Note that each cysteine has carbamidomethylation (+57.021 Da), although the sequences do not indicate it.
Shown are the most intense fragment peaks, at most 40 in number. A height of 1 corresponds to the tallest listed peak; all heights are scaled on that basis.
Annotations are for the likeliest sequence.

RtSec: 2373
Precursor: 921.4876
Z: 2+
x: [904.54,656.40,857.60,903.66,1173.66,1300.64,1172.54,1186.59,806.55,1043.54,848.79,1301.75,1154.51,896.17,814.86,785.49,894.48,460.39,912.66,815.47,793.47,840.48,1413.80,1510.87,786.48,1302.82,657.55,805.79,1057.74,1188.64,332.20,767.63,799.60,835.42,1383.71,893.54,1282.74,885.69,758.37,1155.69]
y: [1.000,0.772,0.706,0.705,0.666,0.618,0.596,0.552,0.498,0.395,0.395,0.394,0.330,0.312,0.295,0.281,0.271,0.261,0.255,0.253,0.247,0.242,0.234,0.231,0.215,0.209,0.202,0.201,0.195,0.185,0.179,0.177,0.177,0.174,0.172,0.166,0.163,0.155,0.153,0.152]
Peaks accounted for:
- 332.20: y3 +GQK
- 460.39: y4 +K
- 656.40: y6 +PV
- 785.49: y7 +E
- 1043.54: y9 +EE
- 1172.54: y10 +E
- 1300.64: y11 +K
- 1413.80: y12 +L
- 814.86: y14^2 +NT
- 799.60: b7
- 1186.59: b10 +EEE
- 1510.87: b13 +PVK
- 848.79: b15^2 +GQ
- 1282.74: y11-H2O
- 912.66: parent-H2O^2
- 657.55: y6 13C
- 1301.75: y11 13C
Ranking:
  NVNTLKEEEEPVKGQK: 99%
PTMs: none | Molecular formula: C78H132N22O29 | Monoisotopic mass: 1840.9531 Da | Intensity explained: 45% | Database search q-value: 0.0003 | Observed mass: 1840.961 Da | Order not fixed by the main ion series: N1-V2, N3-T4, P11-V12, G14-Q15

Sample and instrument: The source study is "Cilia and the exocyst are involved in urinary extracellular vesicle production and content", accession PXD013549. The sample was obtained from Canis lupus familiaris. Sample conditions: strain: MDCK; material: extracellular vesicles from conditioned medium; medium: MEM with 5% exosome-depleted FBS; extract: ultracentrifugation pellet, tryptic digest. The protein sample was treated with trypsin for digestion. The instrument used was LTQ Orbitrap Elite. Fragment masses are of low resolution, good to about 0.5 m/z.